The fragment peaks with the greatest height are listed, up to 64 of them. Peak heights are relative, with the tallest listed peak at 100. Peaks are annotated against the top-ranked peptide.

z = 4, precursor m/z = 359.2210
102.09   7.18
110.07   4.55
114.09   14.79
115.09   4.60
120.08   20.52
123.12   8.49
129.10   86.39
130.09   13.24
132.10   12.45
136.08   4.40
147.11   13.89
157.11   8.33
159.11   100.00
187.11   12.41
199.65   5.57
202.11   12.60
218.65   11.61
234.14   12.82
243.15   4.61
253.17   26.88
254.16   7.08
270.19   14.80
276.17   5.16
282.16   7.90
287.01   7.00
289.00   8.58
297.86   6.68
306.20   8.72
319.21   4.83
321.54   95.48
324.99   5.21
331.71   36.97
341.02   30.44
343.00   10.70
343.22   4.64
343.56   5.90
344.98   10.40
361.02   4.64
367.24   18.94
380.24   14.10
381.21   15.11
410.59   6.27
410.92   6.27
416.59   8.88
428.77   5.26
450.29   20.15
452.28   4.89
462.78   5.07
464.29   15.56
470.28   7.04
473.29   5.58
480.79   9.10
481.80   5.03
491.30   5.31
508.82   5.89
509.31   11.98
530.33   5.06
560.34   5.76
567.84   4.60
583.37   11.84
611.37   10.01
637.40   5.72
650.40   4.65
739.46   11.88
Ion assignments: 147.11 y1 | 234.14 y2 | 381.21 y3 | 509.31 y4 | 637.40 y5 | 567.84 y9²⁺ | 416.59 y10³⁺ | 187.11 b2 | 650.40 b6 | 129.10 y1-H2O | 130.09 y1-NH3 | 491.30 y4-H2O | 480.79 y8-H2O²⁺ | 159.11 a2 | 367.24 internal IRP | 470.28 internal PPFK | 120.08 imm. F
Candidate: SVIRPPFKKFSK
Match confidence: almost certain, 99%
PTMs: none
Elemental formula: C69H112N18O15
Calculated mass: 1432.8555 Da
Precursor mass error: -0.4 ppm
Backbone bonds with an ion: 8 of 11
Stretches of unproven order: S1-V2, R4-P6

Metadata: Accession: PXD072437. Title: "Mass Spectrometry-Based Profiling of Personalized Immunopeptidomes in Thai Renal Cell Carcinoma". Source species: Homo sapiens. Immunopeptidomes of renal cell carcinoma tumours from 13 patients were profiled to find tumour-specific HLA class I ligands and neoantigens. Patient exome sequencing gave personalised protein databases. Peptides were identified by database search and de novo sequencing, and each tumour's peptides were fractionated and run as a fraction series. The sample: material: kidney tumour tissue; clinical group: renal cell carcinoma; extract: HLA class I immunopeptides (W6/32 immunoprecipitation); fraction: 2. No protease was used to prepare these peptides. Instrument = Q Exactive HF.